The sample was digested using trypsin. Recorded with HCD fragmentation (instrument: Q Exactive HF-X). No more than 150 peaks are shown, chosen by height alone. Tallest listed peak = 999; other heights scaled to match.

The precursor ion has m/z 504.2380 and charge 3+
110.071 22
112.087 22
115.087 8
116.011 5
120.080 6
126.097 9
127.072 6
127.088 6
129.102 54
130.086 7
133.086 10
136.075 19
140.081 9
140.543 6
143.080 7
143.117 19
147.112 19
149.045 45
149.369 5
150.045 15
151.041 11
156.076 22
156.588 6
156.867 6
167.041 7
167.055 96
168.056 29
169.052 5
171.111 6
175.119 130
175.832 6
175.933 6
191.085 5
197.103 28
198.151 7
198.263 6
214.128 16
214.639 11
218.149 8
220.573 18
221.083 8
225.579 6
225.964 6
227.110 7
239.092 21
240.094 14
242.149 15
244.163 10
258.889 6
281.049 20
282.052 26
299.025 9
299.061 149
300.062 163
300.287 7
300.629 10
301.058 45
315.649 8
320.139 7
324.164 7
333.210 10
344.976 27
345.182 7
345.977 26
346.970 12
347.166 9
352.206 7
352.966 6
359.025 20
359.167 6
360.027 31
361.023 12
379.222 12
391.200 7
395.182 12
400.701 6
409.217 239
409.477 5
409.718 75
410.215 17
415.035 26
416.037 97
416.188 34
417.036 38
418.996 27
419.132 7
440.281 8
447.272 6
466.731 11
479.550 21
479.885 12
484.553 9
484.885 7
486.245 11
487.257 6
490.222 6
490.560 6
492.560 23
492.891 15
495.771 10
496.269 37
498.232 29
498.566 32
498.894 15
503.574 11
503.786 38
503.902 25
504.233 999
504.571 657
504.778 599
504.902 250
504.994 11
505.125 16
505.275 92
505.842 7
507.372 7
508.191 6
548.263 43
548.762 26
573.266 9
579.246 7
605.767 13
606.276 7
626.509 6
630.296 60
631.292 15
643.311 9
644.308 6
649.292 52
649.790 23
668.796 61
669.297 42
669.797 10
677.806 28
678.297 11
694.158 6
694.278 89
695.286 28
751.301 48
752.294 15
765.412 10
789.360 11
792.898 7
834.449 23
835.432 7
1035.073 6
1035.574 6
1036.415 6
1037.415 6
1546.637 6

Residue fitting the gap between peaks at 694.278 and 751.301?
Here the gap is 57.023, a match for glycine (G) with its residue mass of 57.021.

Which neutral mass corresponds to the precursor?
(m/z − 1.00728) × 3 = 1509.692 Da.

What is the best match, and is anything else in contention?
GRSDYDGIGSRGDR
ID confidence: confident

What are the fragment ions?
- y8^2+, 409.217
- y1, 175.119
- b6, 694.278
- y8^2+ 13C, 409.718
- b13^2+, 668.796
- y6-17, 630.296
- y12^2+, 649.292
- b7, 751.301
- y10^2+, 548.263
- b13^2+ 13C, 669.297
- b4, 416.188
- p-17^3+, 498.566
- p-18^3+, 498.232
- b6 13C, 695.286
- b2-17, 197.103
- y10^2+ 13C, 548.762
- y12^2+ 13C, 649.790
- imm. R-17, 112.087
- imm. Y, 136.075
- b2, 214.128
- y9^2+, 466.731
- y4-17, 486.245
- b13^2+ 13C2, 669.797
- y3, 347.166
- y6-17^2+, 315.649
- y6^2+, 324.164
- b5, 579.246
- int RSD, 359.167
- y8-17^2+, 400.701

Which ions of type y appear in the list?
y1, y3, y6, y8, y9, y10 and y12.

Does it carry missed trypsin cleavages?
Number missed: 2, directly after R2 and R11.

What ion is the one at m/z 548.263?
The peak at m/z 548.263 comes from y10^2+, that is, the last 10 residues (YDGIGSRGDR), charge 2+.

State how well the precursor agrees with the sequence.
We calculate m/z 504.2380, so the error is +0.1 ppm.